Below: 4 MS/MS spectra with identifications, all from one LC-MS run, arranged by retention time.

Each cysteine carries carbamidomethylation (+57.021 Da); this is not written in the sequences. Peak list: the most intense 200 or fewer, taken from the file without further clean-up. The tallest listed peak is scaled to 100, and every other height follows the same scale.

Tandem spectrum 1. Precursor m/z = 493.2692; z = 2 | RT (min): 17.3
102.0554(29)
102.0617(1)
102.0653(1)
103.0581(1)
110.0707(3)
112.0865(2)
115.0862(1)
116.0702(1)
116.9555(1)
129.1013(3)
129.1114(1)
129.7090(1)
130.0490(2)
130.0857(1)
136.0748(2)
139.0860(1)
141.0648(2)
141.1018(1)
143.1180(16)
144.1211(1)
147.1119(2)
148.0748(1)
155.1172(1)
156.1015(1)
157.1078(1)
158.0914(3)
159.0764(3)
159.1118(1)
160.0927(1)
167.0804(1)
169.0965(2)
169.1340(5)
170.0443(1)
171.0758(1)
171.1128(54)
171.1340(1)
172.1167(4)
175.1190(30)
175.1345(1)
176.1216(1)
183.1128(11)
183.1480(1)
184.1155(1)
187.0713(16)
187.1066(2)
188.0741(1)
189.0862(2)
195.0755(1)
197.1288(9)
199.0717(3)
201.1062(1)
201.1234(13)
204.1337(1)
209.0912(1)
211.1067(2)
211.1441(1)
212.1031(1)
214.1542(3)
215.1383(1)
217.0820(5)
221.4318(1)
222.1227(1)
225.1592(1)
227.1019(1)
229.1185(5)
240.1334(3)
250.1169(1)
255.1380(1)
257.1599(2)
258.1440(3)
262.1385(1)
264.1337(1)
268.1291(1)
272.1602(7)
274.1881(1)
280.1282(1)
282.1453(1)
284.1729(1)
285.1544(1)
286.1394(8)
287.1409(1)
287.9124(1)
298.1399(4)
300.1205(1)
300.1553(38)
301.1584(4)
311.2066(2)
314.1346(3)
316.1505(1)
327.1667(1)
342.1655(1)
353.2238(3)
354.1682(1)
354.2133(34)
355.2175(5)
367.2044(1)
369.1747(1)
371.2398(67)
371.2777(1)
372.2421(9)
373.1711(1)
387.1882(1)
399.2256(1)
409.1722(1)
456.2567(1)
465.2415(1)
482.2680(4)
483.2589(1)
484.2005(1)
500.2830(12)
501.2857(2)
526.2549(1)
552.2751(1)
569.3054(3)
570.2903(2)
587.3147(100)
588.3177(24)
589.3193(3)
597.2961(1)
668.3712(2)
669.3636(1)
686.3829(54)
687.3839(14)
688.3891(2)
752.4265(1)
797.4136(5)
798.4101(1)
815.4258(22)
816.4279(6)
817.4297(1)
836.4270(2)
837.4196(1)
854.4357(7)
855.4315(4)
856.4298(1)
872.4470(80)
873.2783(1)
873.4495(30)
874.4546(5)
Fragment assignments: 102.06 is immonium E; 103.06 is immonium E isotope; 112.09 is immonium R-NH3; 143.12 is a2; 144.12 is a2 isotope; 157.11 is y1-H2O; 158.09 is y1-NH3; 159.08 is internal GE-CO; 159.11 is internal VS-CO; 169.10 is internal VS-H2O; 169.13 is internal PV-CO; 171.11 is b2; 172.12 is b2 isotope; 175.12 is y1; 176.12 is y1 isotope; 187.07 is internal GE; 187.11 is internal VS; 188.07 is internal GE isotope; 189.09 is internal SE-CO; 197.13 is internal PV; 199.07 is internal SE-H2O; 201.12 is internal EV-CO; 209.09 is internal EP-H2O; 211.11 is internal EV-H2O; 217.08 is internal SE; 227.10 is internal EP; 229.12 is internal EV; 257.16 is y2-NH3; 268.13 is internal GEV-H2O; 272.16 is a3; 274.19 is y2; 282.15 is b3-H2O; 285.15 is y5-H2O²⁺; 286.14 is internal GEV; 287.14 is internal GEV isotope; 298.14 is internal EVS-H2O; 300.16 is b3; 301.16 is b3 isotope; 314.13 is internal SEP; 316.15 is internal EVS; 354.21 is y3-NH3; 355.22 is y3-NH3 isotope; 371.24 is y3; 372.24 is y3 isotope; 373.17 is internal GEVS; 399.23 is b4; 482.27 is y4-H2O; 483.26 is y4-NH3; 500.28 is y4; 501.29 is y4 isotope; 569.31 is y5-H2O; 570.29 is y5-NH3; 587.31 is y5; 588.32 is y5 isotope; 589.32 is y5 2nd isotope; 668.37 is y6-H2O; 686.38 is y6; 687.38 is y6 isotope; 688.39 is y6 2nd isotope; 797.41 is y7-H2O; 798.41 is y7-H2O isotope; 815.43 is y7; 816.43 is y7 isotope; 817.43 is y7 2nd isotope; 854.44 is y8-H2O; 855.43 is y8-H2O isotope; 856.43 is y8-H2O 2nd isotope; 872.45 is y8; 873.45 is y8 isotope; 874.45 is y8 2nd isotope
Likeliest peptide: LGEVSEPVR
Reliability: 0.99
Other possibilities: -
Modifications: none; Monoisotopic mass: 984.5240 Da; Share of listed intensity explained: 90%; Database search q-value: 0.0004; Protein: Periplasmic chaperone PpiD (A1507_03905, A0A177MZW2); Neutral mass: 984.524 Da; Order taken from the database: none

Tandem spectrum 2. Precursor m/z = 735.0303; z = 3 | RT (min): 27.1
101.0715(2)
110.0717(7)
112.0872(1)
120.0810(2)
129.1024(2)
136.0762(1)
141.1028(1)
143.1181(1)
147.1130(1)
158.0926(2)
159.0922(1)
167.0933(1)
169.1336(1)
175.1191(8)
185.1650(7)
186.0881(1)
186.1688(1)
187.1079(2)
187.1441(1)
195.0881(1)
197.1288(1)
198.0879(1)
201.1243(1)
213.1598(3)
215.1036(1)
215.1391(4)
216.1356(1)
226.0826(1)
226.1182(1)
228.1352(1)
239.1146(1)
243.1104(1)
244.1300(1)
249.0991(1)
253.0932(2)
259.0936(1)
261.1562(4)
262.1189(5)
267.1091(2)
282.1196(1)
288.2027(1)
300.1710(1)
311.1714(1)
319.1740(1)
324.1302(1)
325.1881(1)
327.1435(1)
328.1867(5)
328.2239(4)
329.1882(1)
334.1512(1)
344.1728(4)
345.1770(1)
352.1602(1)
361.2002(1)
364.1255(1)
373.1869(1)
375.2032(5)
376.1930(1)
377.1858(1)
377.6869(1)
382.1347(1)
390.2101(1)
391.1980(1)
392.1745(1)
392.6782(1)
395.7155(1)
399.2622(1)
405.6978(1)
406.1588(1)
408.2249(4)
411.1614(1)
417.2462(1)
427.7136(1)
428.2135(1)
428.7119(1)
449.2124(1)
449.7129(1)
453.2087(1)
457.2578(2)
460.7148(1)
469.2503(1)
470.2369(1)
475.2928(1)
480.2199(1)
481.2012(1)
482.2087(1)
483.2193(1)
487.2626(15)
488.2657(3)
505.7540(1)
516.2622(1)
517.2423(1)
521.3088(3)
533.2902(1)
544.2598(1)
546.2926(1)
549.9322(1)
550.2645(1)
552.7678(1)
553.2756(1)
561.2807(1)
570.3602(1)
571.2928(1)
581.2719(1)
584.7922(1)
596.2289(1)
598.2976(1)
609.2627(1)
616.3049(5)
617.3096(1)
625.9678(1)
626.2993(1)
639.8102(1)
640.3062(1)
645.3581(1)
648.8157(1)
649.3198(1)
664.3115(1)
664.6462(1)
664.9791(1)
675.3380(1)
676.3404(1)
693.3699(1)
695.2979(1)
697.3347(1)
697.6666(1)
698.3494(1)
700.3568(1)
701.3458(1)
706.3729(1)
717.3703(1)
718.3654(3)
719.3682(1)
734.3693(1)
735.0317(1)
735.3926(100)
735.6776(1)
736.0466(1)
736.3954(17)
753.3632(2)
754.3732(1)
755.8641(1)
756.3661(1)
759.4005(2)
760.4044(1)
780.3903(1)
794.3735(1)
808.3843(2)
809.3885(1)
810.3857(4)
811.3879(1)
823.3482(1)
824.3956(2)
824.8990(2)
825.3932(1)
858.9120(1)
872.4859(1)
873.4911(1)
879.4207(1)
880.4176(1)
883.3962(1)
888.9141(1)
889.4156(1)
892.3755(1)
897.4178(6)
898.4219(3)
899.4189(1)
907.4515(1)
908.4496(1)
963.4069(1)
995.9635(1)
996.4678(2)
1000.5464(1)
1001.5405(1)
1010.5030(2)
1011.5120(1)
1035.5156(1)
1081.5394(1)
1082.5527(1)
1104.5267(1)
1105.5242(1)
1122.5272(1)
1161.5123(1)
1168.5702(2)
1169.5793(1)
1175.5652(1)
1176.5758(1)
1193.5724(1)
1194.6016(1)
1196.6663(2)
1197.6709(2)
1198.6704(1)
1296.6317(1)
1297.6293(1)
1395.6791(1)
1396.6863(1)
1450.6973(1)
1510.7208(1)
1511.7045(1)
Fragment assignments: 101.07 is immonium Q; 110.07 is immonium H; 112.09 is immonium R-NH3; 158.09 is y1-NH3; 167.09 is internal GH-CO; 175.12 is y1; 185.17 is a2; 186.17 is a2 isotope; 187.11 is internal VD-CO; 195.09 is internal GH; 201.12 is internal LS; 213.16 is b2; 215.10 is internal VD; 226.12 is internal PAG; 228.14 is internal VQ; 239.11 is internal EH-CO; 249.10 is internal EH-H2O; 253.09 is internal HD; 267.11 is internal EH; 282.12 is internal SGH; 319.17 is y3; 324.13 is internal GHE; 328.19 is b3; 329.19 is b3 isotope; 352.16 is internal HDV; 364.13 is internal EHD-H2O; 373.19 is y4-NH3; 377.19 is y7²⁺; 377.69 is y7²⁺ isotope; 382.13 is internal EHD; 390.21 is y4; 405.70 is y8²⁺; 411.16 is internal SGHE; 449.21 is y9²⁺; 449.71 is y9²⁺ isotope; 469.25 is y5-H2O; 470.24 is y5-NH3; 480.22 is internal HDVQ; 481.20 is internal DVEH; 482.21 is internal DVEH isotope; 487.26 is y5; 488.27 is y5 isotope; 505.75 is y10²⁺; 552.77 is b10-H2O²⁺; 584.79 is y12²⁺; 598.30 is y6-H2O; 616.30 is y6; 617.31 is y6 isotope; 625.97 is y18³⁺; 626.30 is y18³⁺ isotope; 639.81 is y13-H2O²⁺; 640.31 is y13-NH3²⁺; 648.82 is y13²⁺; 649.32 is y13²⁺ isotope; 664.31 is y19³⁺; 664.65 is y19³⁺ isotope; 664.98 is y19³⁺ 2nd isotope; 697.33 is y20³⁺; 697.67 is y20³⁺ isotope; 698.35 is y14²⁺; 735.03 is parent³⁺; 753.36 is y7; 754.37 is y7 isotope; 755.86 is y15²⁺; 756.37 is y15²⁺ isotope; 780.39 is a7; 808.38 is b7; 809.39 is b7 isotope; 810.39 is y8; 811.39 is y8 isotope; 824.40 is y16²⁺; 824.90 is y16²⁺ isotope; 825.39 is y16²⁺ 2nd isotope; 858.91 is b16²⁺; 888.91 is y17²⁺; 889.42 is y17²⁺ isotope; 897.42 is y9; 898.42 is y9 isotope; 899.42 is y9 2nd isotope; 907.45 is b8; 908.45 is b8 isotope; 995.96 is y19²⁺; 996.47 is y19²⁺ isotope; 1010.50 is y10; 1011.51 is y10 isotope; 1035.52 is b9; 1081.54 is y11; 1104.53 is b10-H2O; 1105.52 is b10-H2O isotope; 1168.57 is y12; 1169.58 is y12 isotope; 1175.57 is b11-H2O; 1176.58 is b11-H2O isotope; 1193.57 is b11; 1296.63 is y13; 1297.63 is y13 isotope; 1510.72 is y15
Likeliest peptide: LVDVEHDVQSALSGHEPAGSR
Reliability: 0.99
Other possibilities: -
Modifications: none; Monoisotopic mass: 2202.0665 Da; Share of listed intensity explained: 39%; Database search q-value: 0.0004; Protein: Protein translocase subunit SecD (secD, A0A291IHF7); Neutral mass: 2202.069 Da; Order taken from the database: G19-S20

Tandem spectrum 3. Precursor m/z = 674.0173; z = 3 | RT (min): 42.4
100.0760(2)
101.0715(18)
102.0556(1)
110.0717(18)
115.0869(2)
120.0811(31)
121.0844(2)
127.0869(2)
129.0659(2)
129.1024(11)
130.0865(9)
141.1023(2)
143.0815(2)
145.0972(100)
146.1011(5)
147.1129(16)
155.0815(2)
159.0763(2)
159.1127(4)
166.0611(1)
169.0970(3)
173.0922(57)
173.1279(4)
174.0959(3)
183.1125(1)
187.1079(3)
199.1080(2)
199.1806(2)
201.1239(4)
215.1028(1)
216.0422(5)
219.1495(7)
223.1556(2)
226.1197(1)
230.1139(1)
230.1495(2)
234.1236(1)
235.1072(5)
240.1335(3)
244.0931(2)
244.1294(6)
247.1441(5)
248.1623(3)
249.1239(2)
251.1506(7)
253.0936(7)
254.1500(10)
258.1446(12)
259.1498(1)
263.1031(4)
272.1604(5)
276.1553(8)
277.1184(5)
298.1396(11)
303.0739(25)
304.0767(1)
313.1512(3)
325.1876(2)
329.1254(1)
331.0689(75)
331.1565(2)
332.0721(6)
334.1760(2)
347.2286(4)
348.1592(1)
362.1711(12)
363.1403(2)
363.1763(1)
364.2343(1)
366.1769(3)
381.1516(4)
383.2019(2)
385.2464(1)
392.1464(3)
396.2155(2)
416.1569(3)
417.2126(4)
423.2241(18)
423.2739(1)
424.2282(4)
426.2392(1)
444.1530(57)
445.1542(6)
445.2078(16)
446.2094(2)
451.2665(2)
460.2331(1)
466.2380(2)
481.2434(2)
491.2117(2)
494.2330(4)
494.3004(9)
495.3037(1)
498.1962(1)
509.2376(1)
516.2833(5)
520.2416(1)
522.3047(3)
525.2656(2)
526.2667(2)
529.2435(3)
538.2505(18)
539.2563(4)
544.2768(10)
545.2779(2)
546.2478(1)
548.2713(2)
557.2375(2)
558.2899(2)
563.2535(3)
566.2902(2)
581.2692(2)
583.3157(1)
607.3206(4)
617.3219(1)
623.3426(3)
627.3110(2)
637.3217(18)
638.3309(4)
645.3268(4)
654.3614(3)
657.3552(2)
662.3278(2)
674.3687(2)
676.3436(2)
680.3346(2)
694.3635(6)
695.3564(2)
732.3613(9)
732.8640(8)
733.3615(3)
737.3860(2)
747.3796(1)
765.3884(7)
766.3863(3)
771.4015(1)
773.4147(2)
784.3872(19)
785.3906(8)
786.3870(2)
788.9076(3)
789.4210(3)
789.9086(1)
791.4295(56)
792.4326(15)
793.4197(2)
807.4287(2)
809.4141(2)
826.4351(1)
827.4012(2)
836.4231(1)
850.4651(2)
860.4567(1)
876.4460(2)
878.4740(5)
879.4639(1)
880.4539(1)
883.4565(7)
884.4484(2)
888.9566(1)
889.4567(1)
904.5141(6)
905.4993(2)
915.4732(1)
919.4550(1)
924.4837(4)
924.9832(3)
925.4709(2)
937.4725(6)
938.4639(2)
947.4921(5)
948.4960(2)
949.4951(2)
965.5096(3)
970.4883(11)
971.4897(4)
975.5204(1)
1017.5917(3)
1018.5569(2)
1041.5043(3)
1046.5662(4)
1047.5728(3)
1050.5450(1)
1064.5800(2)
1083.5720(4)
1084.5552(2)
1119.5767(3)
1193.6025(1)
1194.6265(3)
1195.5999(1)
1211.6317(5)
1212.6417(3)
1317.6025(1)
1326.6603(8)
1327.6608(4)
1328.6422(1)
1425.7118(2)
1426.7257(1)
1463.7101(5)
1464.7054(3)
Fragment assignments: 101.07 is immonium Q; 102.06 is immonium E; 110.07 is immonium H; 115.09 is internal AA-CO; 120.08 is immonium F; 121.08 is immonium F isotope; 129.10 is y1-H2O; 130.09 is y1-NH3; 143.08 is internal AA; 145.10 is a2; 146.10 is a2 isotope; 147.11 is y1; 155.08 is b2-H2O; 159.08 is internal AS; 159.11 is internal SV-CO; 169.10 is internal SV-H2O; 173.09 is b2; 173.13 is internal SI-CO; 174.10 is b2 isotope; 183.11 is internal SI-H2O; 187.11 is internal SV; 201.12 is internal SI; 215.10 is internal VD; 219.15 is internal VF-CO; 223.16 is internal LH-CO; 226.12 is b3-H2O; 230.11 is internal AAS; 235.11 is internal DF-CO; 244.09 is internal DQ; 244.13 is b3; 247.14 is internal VF; 249.12 is internal FE-CO; 251.15 is internal LH; 253.09 is internal HD; 254.15 is internal ASI-H2O; 258.14 is y2-H2O; 259.15 is y2-H2O isotope; 263.10 is internal DF; 272.16 is internal ASI; 276.16 is y2; 277.12 is internal FE; 313.15 is b4-H2O; 334.18 is internal SVF; 362.17 is internal FVD; 363.18 is internal FVD isotope; 364.23 is internal ILH; 366.18 is internal LHD; 381.15 is internal HDQ; 385.25 is internal ASIL; 392.15 is internal DFE; 423.22 is y3; 424.23 is y3 isotope; 426.24 is b5-H2O; 451.27 is internal SILH; 460.23 is b9-H2O²⁺; 491.21 is internal VDFE; 494.23 is internal LHDQ; 509.24 is internal FVDF; 520.24 is y4-H2O; 538.25 is y4; 539.26 is y4 isotope; 637.32 is y5; 638.33 is y5 isotope; 732.36 is y12²⁺; 732.86 is y12²⁺ isotope; 733.36 is y12²⁺ 2nd isotope; 784.39 is y6; 785.39 is y6 isotope; 786.39 is y6 2nd isotope; 788.91 is y13²⁺; 809.41 is b8; 880.45 is y15-NH3²⁺; 883.46 is y7; 888.96 is y15²⁺; 889.46 is y15²⁺ isotope; 915.47 is y16-H2O²⁺; 919.46 is b9-H2O; 924.48 is y16²⁺; 924.98 is y16²⁺ isotope; 937.47 is b9; 970.49 is y8; 971.49 is y8 isotope; 1083.57 is y9; 1119.58 is b11-H2O; 1211.63 is y10; 1212.64 is y10 isotope; 1326.66 is y11; 1327.66 is y11 isotope; 1463.71 is y12; 1464.71 is y12 isotope
Likeliest peptide: TAASILHDQLSVFVDFEK
Reliability: 0.99
Other possibilities: -
Modifications: none; Monoisotopic mass: 2019.0313 Da; Share of listed intensity explained: 55%; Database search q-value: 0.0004; Protein: DNA-directed RNA polymerase subunit alpha (rpoA, A0A291INK6); Neutral mass: 2019.030 Da; Order taken from the database: T1-A2, S4-I5

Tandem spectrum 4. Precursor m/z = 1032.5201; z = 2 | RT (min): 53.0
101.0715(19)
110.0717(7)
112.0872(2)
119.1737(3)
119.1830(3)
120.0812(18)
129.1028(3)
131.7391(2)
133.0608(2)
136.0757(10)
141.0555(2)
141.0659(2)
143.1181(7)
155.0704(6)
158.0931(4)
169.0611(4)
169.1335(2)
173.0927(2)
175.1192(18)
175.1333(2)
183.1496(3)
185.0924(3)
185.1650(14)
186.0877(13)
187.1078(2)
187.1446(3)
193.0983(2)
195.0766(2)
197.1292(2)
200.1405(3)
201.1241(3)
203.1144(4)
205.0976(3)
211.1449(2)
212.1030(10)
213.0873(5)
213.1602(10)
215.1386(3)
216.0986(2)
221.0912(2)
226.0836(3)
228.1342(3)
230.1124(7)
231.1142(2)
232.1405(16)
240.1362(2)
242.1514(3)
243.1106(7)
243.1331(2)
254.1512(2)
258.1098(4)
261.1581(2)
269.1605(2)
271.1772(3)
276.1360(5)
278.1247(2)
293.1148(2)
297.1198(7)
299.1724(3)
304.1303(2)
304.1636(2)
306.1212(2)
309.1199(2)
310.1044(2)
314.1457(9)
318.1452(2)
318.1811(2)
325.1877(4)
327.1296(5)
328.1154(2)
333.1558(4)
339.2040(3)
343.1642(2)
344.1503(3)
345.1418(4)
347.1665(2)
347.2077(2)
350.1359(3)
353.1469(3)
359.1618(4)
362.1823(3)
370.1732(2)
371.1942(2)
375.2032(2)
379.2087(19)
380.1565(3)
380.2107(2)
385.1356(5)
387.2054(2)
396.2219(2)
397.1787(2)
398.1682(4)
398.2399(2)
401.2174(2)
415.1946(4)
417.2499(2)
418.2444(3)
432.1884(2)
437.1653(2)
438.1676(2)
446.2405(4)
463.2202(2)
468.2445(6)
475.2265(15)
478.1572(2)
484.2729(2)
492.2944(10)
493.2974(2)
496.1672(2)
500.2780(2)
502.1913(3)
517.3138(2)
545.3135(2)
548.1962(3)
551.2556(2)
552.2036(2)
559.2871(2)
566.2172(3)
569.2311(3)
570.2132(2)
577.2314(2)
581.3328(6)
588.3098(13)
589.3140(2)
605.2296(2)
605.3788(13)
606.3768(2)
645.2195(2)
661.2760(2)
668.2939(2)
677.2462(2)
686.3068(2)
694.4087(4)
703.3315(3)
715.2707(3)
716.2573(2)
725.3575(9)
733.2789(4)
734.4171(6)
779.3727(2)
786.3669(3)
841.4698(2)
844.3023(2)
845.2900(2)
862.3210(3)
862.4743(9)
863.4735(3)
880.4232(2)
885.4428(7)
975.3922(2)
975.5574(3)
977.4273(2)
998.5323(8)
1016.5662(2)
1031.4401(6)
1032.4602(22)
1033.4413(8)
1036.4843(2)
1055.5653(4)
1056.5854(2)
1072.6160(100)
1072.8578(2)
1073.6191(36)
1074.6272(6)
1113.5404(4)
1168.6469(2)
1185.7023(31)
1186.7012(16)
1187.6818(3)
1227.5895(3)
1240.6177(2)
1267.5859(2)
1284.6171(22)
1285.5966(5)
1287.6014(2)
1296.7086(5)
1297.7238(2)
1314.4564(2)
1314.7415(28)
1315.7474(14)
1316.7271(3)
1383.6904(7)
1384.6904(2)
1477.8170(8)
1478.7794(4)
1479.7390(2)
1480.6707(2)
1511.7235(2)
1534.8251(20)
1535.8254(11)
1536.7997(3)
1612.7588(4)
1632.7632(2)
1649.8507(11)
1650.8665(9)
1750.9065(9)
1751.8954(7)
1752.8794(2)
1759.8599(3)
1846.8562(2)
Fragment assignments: 101.07 is immonium Q; 112.09 is immonium R-NH3; 120.08 is immonium F; 136.08 is immonium Y; 158.09 is a2; 169.06 is b2-NH3; 175.12 is y1; 183.15 is internal LP-CO; 186.09 is b2; 193.10 is internal GY-CO; 205.10 is internal FG; 211.14 is internal LP; 212.10 is internal QT-H2O; 215.14 is internal EL-CO; 221.09 is internal GY; 230.11 is internal QT; 231.11 is internal QT isotope; 232.14 is y2; 242.15 is internal IQ; 243.11 is internal NQ; 243.13 is internal EL; 258.11 is internal QE; 261.16 is internal IF; 293.11 is internal YE; 297.12 is b3-NH3; 314.15 is b3; 318.18 is internal IFG; 327.13 is internal QTD-H2O; 339.20 is internal PIQ; 345.14 is internal QTD; 350.14 is internal GYE; 362.18 is y3-NH3; 371.19 is internal IQE; 379.21 is y3; 380.21 is y3 isotope; 397.18 is b4-H2O; 398.17 is b4-NH3; 415.19 is b4; 437.17 is internal TDGY; 463.22 is internal GYEL; 468.24 is internal PIQE; 492.29 is y4; 493.30 is y4 isotope; 569.23 is b6-H2O; 570.21 is b6-NH3; 581.33 is internal PIQEL; 605.38 is y5; 606.38 is y5 isotope; 733.28 is b7-NH3; 734.42 is y6; 862.32 is b8-NH3; 862.47 is y7; 863.47 is y7 isotope; 975.56 is y8; 1072.62 is y9; 1073.62 is y9 isotope; 1074.63 is y9 2nd isotope; 1185.70 is y10; 1186.70 is y10 isotope; 1314.74 is y11; 1315.75 is y11 isotope; 1477.82 is y12; 1534.83 is y13; 1535.83 is y13 isotope; 1649.85 is y14; 1650.87 is y14 isotope; 1750.91 is y15; 1751.90 is y15 isotope
Likeliest peptide: ANQTDGYELPIQELIFGR
Reliability: 0.99
Other possibilities: -
Modifications: none; Monoisotopic mass: 2063.0324 Da; Share of listed intensity explained: 57%; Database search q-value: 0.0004; Neutral mass: 2063.026 Da; Order taken from the database: A1-N2

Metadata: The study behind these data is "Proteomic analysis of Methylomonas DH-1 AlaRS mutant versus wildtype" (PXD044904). The sample is from Methylomonas sp. Cell lysate proteins (100 µg) in TEAB reduced with DTT, alkylated with IAA, trypsin-digested, desalted on Oasis HLB; nanoLC on PepMap C18 50 cm, 130 min gradient; Q Exactive Plus positive mode, data-dependent top 12. Experimental condition: strain: DH-1; material: cells; medium: nitrate mineral salts medium with 20% methane. enzyme=trypsin. The peptide ions were fragmented by HCD; the mass spectrometer was Q Exactive Plus.